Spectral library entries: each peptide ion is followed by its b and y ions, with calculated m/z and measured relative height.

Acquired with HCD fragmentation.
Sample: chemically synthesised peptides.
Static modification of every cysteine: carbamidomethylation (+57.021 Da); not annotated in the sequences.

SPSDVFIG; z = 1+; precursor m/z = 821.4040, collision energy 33
{185.092, 18%} <b2>
{189.123, 2%} <y2>
{272.124, 11%} <b3>
{336.192, 2%} <y3>
{387.151, 100%} <b4>
{486.219, 69%} <b5>
{633.288, 39%} <b6>
{746.372, 6%} <b7>

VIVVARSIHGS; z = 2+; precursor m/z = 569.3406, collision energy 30
{106.050, 7%} <y1>
{213.160, 65%} <b2>
{300.130, 29%} <y3>
{312.228, 26%} <b3>
{413.730, 8%} <y8 2+>
{463.264, 61%} <y9 2+>
{488.309, 48%} <b9 2+>
{516.819, 25%} <b10 2+>
{519.806, 32%} <y10 2+>
{656.347, 11%} <y6>
{727.385, 32%} <y7>
{826.453, 62%} <y8>
{838.551, 49%} <b8>
{925.521, 100%} <y9>
{1038.605, 6%} <y10>

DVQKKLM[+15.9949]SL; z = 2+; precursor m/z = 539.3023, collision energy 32
{132.102, 19%} <y1>
{215.103, 96%} <b2>
{219.134, 67%} <y2>
{343.161, 26%} <b3>
{366.169, 11%} <y3>
{368.225, 7%} <y6 2+>
{430.239, 7%} <b7 2+>
{432.255, 41%} <y7 2+>
{471.256, 7%} <b4>
{473.755, 15%} <b8 2+>
{479.253, 11%} <y4>
{481.789, 37%} <y8 2+>
{599.351, 15%} <b5>
{607.348, 48%} <y5>
{712.435, 30%} <b6>
{735.443, 100%} <y6>
{859.471, 19%} <b7>
{863.502, 63%} <y7>

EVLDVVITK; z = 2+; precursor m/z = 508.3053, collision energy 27
{147.113, 16%} <y1>
{229.118, 100%} <b2>
{248.160, 52%} <y2>
{342.202, 3%} <b3>
{361.245, 49%} <y3>
{394.250, 67%} <y7 2+>
{443.784, 3%} <y8 2+>
{457.229, 3%} <b4>
{460.313, 63%} <y4>
{559.381, 52%} <y5>
{674.408, 97%} <y6>
{787.492, 85%} <y7>
{886.561, 1%} <y8>

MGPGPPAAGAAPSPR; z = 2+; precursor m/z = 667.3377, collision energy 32
{175.119, 1%} <y1>
{189.069, 2%} <b2>
{272.172, 2%} <y2>
{286.122, 4%} <b3>
{343.143, 4%} <b4>
{440.196, 3%} <b5>
{447.743, 11%} <y10 2+>
{456.257, 9%} <y4>
{496.270, 100%} <y11 2+>
{524.780, 4%} <y12 2+>
{527.294, 5%} <y5>
{573.307, 36%} <y13 2+>
{598.331, 4%} <y6>
{601.817, 12%} <y14 2+>
{608.286, 3%} <b7>
{655.352, 19%} <y7>
{726.389, 19%} <y8>
{797.426, 7%} <y9>
{807.382, 1%} <b10>
{894.479, 46%} <y10>
{991.532, 28%} <y11>
{1048.553, 21%} <y12>
{1145.606, 3%} <y13>
{1202.628, 2%} <y14>

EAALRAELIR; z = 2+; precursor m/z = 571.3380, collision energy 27
{175.119, 78%} <y1>
{201.087, 11%} <b2>
{272.124, 9%} <b3>
{288.203, 7%} <y2>
{379.238, 2%} <y6 2+>
{401.287, 34%} <y3>
{435.780, 3%} <y7 2+>
{471.298, 7%} <y8 2+>
{506.817, 100%} <y9 2+>
{530.330, 9%} <y4>
{541.309, 10%} <b5>
{601.367, 25%} <y5>
{612.346, 2%} <b6>
{741.389, 27%} <b7>
{854.473, 20%} <b8>
{967.557, 54%} <b9>

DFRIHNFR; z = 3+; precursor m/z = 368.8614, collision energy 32
{175.119, 42%} <y1>
{210.106, 3%} <b3 2+>
{263.103, 3%} <b2>
{287.148, 44%} <y4 2+>
{322.187, 45%} <y2>
{335.177, 9%} <b5 2+>
{343.690, 7%} <y5 2+>
{392.198, 5%} <b6 2+>
{419.204, 100%} <b3>
{421.741, 26%} <y6 2+>
{436.230, 98%} <y3>
{495.275, 19%} <y7 2+>
{532.288, 14%} <b4>
{573.289, 22%} <y4>
{669.347, 7%} <b5>
{686.373, 8%} <y5>

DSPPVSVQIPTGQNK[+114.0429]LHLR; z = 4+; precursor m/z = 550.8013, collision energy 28
{175.119, 5%} <y1>
{203.066, 4%} <b2>
{288.203, 3%} <y2>
{425.262, 4%} <y3>
{426.574, 27%} <y10 3+>
{496.240, 1%} <b5>
{538.346, 3%} <y4>
{540.307, 9%} <y8 2+>
{583.272, 3%} <b6>
{590.831, 13%} <y9 2+>
{634.362, 4%} <y16 3+>
{639.357, 100%} <y10 2+>
{666.713, 13%} <y17 3+>
{682.341, 4%} <b7>
{695.899, 8%} <y11 2+>
{810.399, 10%} <b8>
{852.979, 2%} <y14 2+>
{888.468, 2%} <b16 2+>
{894.527, 2%} <y6>
{1079.607, 3%} <y8>
{1277.707, 2%} <y10>

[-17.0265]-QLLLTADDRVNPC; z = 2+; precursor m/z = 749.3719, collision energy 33
{179.048, 22%} <y1>
{225.123, 1%} <b2>
{276.101, 100%} <y2>
{338.207, 22%} <b3>
{390.144, 5%} <y3>
{451.292, 5%} <b4>
{552.339, 9%} <b5>
{645.314, 6%} <y5>
{760.341, 16%} <y6>
{875.368, 20%} <y7>
{946.405, 33%} <y8>
{1009.531, 8%} <b9>
{1047.452, 46%} <y9>
{1108.600, 4%} <b10>
{1160.536, 5%} <y10>
{1222.643, 40%} <b11>

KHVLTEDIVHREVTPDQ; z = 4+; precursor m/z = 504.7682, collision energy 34
{147.076, 100%} <y1>
{239.660, 3%} <b4 2+>
{262.103, 16%} <y2>
{266.161, 33%} <b2>
{290.184, 3%} <b5 2+>
{354.706, 1%} <b6 2+>
{359.156, 19%} <y3>
{365.230, 38%} <b3>
{412.219, 21%} <b7 2+>
{460.204, 5%} <y4>
{468.761, 8%} <b8 2+>
{478.314, 10%} <b4>
{486.600, 25%} <b12 3+>
{491.241, 3%} <y8 2+>
{518.295, 3%} <b9 2+>
{519.623, 23%} <b13 3+>
{540.775, 7%} <y9 2+>
{553.306, 21%} <b14 3+>
{579.361, 5%} <b5>
{586.825, 3%} <b10 2+>
{597.317, 8%} <y10 2+>
{623.999, 18%} <b16 3+>
{664.875, 3%} <b11 2+>
{708.404, 4%} <b6>
{729.397, 16%} <b12 2+>
{778.931, 18%} <b13 2+>
{823.431, 27%} <b7>
{829.455, 14%} <b14 2+>
{935.495, 7%} <b16 2+>
{936.515, 15%} <b8>
{1035.583, 5%} <b9>
{1080.543, 4%} <y9>

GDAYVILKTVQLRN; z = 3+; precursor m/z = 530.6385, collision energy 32
{133.061, 2%} <y1>
{173.056, 23%} <b2>
{244.093, 36%} <b3>
{289.162, 5%} <y2>
{402.246, 9%} <y3>
{407.156, 10%} <b4>
{429.761, 42%} <y7 2+>
{486.303, 44%} <y8 2+>
{506.225, 5%} <b5>
{530.305, 51%} <y4>
{530.805, 18%} <b10 2+>
{542.846, 63%} <y9 2+>
{592.380, 100%} <y10 2+>
{619.309, 2%} <b6>
{629.373, 22%} <y5>
{673.911, 36%} <y11 2+>
{709.430, 24%} <y12 2+>
{730.421, 73%} <y6>
{858.516, 37%} <y7>
{961.535, 2%} <b9>
{971.600, 22%} <y8>
{1084.684, 6%} <y9>